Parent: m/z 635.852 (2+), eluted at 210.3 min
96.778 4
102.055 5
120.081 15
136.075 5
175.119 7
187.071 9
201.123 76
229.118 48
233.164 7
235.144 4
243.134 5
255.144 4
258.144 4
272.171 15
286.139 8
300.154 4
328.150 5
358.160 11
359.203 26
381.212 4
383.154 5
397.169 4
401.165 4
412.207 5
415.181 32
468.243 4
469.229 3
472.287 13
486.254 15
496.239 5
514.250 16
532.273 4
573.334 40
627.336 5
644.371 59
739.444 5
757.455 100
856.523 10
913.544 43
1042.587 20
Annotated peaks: 757.455 [y7], 201.123 [a2], 644.371 [y6], 229.118 [b2], 913.544 [y9], 573.334 [y5], 415.181 [b4], 359.203 [y3], 1042.587 [y10], 514.250 [b5], 486.254 [a5], 272.171 [y2], 472.287 [y4], 358.160 [b3], 856.523 [y8], 187.071 [internal EG], 286.139 [internal EGV], 175.119 [y1], 243.134 [internal LE], 102.055 [imm E], 627.336 [b6], 739.444 [y7-H2O], 496.239 [b5-H2O], 255.144 [y2-NH3], 397.169 [b4-H2O], 300.154 [internal LEG]
Best hit: DLEGVLATLSPR (prob. 0.99)
Molecular formula: C55H95N15O19 | Monoisotopic mass: 1269.6929 Da | Matched intensity: 89% | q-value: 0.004 | Neutral mass: 1269.689 Da | Stretches of unproven order: D1-L2

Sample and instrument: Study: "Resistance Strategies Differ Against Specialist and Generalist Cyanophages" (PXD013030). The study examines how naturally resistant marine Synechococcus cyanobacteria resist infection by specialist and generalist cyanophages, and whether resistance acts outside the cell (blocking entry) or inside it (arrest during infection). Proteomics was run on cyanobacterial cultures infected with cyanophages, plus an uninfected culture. Sample conditions: organism: Synechococcus; treatment: cyanophage infection. Enzyme: trypsin. For these measurements the instrument was Q Exactive and fragmentation was done by HCD.